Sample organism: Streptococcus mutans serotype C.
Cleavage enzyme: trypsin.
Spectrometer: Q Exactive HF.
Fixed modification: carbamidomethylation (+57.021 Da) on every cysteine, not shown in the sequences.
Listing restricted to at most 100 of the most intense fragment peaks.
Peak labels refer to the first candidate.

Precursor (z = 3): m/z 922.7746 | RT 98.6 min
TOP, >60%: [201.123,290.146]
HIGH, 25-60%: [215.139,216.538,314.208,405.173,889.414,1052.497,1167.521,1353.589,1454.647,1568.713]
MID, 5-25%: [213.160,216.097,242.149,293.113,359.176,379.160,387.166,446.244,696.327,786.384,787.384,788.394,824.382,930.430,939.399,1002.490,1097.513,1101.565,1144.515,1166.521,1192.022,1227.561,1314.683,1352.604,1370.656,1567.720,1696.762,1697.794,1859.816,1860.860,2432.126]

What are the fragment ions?
290.146: y2 +DR, 405.173: y3 +N[Deamidated], 696.327: y5 +YK, 824.382: y6 +Q, 939.399: y7 +D, 1052.497: y8 +L, 1167.521: y9 +D, 1353.589: y10 +W, 1454.647: y11 +T, 1567.720: y12 +L, 1696.762: y13 +E, 1859.816: y14 +Y, 930.430: y14^2, 201.123: b2 +TV, 314.208: b3 +L, 387.166: y3-H2O, 1697.794: b15-NH3, 213.160: VL internal, 215.139: LT internal, 216.097: TN internal, 242.149: LAG internal, 293.113: YE internal, 379.160: TNY internal, 1568.713: y12+i

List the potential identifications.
{"TVLAGSTNYYELTWDLDQYKN[Deamidated]DR": 0.99}

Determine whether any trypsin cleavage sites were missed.
1 missed: after K20.

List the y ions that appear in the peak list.
y2, y3, y5, y6, y7, y8, y9, y10, y11, y12, y13 and y14.